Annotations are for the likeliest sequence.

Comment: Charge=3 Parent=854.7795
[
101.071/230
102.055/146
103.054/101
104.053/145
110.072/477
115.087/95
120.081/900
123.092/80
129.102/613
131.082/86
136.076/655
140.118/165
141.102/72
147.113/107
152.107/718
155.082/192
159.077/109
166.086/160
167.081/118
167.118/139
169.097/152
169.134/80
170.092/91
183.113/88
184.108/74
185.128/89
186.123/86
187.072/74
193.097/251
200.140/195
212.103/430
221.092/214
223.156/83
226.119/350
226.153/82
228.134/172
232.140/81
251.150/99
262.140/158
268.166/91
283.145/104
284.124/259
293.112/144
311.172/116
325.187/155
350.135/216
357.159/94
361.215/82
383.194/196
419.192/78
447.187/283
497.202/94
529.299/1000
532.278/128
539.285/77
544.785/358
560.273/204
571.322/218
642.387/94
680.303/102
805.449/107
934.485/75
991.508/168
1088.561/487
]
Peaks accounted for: 147.113 -> y1+, 262.140 -> y2+, 529.299 -> y5+, 642.387 -> y6+, 805.449 -> y7+, 934.485 -> y8+, 991.508 -> y9+, 1088.561 -> y10+, 544.785 -> y10++, 221.092 -> b2+, 350.135 -> b3+, 497.202 -> b4+, 129.102 -> y1-H2O+, 193.097 -> a2+, 268.166 -> int(IPG), 284.124 -> int(PGE), 311.172 -> int(K(+68.03)GG), 383.194 -> int(PAVD), 447.187 -> int(PGEY), 539.285 -> int(NDIK(+68.03)), 560.273 -> int(PGEYI), 102.055 -> immonium E, 120.081 -> immonium F, 136.076 -> immonium Y
Match: GYEFINDIK(+68.03)GGVIPGEYIPAVDK
ID confidence: firm, 99%
Modified residues: crotonylation on K9; Chemical formula: C120H180N26O36; Share of listed intensity explained: 52%; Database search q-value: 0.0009; From protein: Elongation factor G (fusA, P0A6N0); Taxon: Escherichia coli; Observed mass: 2561.317 Da

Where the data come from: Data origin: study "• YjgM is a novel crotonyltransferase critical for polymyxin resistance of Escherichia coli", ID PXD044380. The sample was obtained from Escherichia coli. The sample: material: whole-cell protein; genotype: wild type; extract: crotonyl-lysine peptide enrichment. The proteins underwent trypsin digestion. The spectra come from Q Exactive, and fragmentation was by HCD.